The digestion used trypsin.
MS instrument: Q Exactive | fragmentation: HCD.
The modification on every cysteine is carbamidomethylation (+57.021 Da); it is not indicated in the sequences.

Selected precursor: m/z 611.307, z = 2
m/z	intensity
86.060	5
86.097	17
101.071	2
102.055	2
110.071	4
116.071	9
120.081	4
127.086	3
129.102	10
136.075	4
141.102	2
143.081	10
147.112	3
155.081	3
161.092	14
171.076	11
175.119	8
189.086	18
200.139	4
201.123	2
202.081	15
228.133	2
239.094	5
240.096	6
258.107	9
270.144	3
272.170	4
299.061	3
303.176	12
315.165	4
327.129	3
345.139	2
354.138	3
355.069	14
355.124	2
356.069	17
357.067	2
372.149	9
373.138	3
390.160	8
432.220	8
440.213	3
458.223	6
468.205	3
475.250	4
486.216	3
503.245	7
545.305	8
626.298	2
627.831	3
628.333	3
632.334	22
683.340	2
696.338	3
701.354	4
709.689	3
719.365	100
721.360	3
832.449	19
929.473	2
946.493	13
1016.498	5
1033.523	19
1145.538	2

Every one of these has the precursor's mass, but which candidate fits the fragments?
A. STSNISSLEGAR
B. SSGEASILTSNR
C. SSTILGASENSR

A, namely STSNISSLEGAR. Matched b and y ion counts: 12 for A, 1 for B and 2 for C.

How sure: secure, 99%
Labelled peaks:
86.10	Imm-L/I
102.06	Imm-E
161.09	a2
171.08	b2-H2O
175.12	y1
189.09	b2
200.14	NI-CO internal
201.12	IS internal
202.08	SN internal
228.13	NI internal
258.11	b3-H2O
303.18	y3
315.17	SNI internal
372.15	b4-H2O
373.14	b4-NH3
390.16	b4
432.22	y4
475.25	a5
486.22	b5-NH3
503.25	b5
545.31	y5
632.33	y6
701.35	y7-H2O
719.37	y7
832.45	y8
929.47	y9-NH3
946.49	y9
1016.50	y10-NH3
1033.52	y10